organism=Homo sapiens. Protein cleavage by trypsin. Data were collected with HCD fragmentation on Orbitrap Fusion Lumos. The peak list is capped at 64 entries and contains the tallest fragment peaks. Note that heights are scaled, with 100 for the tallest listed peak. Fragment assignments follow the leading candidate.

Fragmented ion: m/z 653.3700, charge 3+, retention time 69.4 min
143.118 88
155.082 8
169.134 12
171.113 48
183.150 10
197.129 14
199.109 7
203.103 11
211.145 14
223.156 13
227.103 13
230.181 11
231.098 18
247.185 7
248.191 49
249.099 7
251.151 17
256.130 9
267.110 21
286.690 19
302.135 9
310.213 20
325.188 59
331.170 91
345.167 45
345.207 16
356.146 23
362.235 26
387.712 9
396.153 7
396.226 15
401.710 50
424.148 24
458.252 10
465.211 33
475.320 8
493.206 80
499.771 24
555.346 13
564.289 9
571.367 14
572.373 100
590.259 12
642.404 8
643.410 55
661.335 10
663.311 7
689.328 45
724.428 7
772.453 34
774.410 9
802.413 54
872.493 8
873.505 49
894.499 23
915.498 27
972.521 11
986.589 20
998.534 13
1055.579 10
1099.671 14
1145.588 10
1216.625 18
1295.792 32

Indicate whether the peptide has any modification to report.
Yes, the peptide is modified: a SILAC label on K18.

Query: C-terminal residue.
K (lysine).

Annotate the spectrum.
143.118 = a2, 171.113 = b2, 230.181 = y2-H2O, 248.191 = y2, 286.690 = y5(2+), 302.135 = internal-TEA, 310.213 = internal-PVL, 325.188 = internal-PLN, 345.207 = y3-NH3, 356.146 = internal-PEE, 362.235 = y3, 396.153 = internal-EEH, 396.226 = internal-APLN, 475.320 = y4, 493.206 = internal-PEEH, 555.346 = y5-NH3, 572.373 = y5, 590.259 = internal-PEEHP, 643.410 = y6, 663.311 = b6, 689.328 = internal-PEEHPV, 772.453 = y7, 873.505 = y8, 894.499 = y16(2+), 972.521 = b9, 986.589 = y9, 1099.671 = y10, 1295.792 = y12

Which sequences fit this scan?
VAPEEHPVLLTEAPLNPK[Label:2H(4)]
Estimated probability: 0.99